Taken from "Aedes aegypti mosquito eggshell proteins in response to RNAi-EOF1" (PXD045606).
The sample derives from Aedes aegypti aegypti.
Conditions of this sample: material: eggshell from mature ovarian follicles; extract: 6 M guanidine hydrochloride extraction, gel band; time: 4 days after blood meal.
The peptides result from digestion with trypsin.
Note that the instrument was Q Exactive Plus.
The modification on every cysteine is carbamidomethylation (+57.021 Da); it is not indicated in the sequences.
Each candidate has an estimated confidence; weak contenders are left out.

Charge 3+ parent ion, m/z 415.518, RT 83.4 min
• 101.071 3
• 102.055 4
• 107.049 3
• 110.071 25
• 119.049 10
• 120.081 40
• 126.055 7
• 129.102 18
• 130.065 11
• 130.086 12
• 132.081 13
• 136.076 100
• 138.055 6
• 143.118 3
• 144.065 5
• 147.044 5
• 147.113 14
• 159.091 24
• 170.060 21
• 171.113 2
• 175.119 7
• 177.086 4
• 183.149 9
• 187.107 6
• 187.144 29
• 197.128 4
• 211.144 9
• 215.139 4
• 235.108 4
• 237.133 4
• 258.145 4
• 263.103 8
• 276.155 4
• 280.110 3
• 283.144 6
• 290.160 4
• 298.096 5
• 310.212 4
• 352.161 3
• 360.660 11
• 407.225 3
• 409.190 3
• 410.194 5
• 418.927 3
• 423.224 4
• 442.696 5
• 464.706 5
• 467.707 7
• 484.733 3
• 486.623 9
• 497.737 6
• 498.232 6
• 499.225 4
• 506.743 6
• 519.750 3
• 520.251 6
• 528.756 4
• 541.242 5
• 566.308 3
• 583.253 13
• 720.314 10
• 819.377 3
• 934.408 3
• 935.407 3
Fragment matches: 147.113 y1 +K, 276.155 y2 +E, 423.224 y3 +F, 583.253 y4 +C, 720.314 y5 +H, 360.660 y5 2+, 819.377 y6 +V, 410.194 y6 2+, 934.408 y7 +D, 467.707 y7 2+, 541.242 y8 2+ +F, 129.102 y1-H2O, 130.086 y1-NH3, 258.145 y2-H2O, 283.144 a2, 235.108 internal FD-CO, 237.133 internal VH, 263.103 internal FD, 298.096 internal HC, 352.161 internal DVH, 102.055 imm. E, 110.071 imm. H, 120.081 imm. F, 136.076 imm. Y, 935.407 y7 M+1
What it could be:
* YFDVHCFEK (very high, 99%)
Elemental formula: C58H77N13O16S
Calculated mass: 1243.5332 Da
Intensity explained: 54%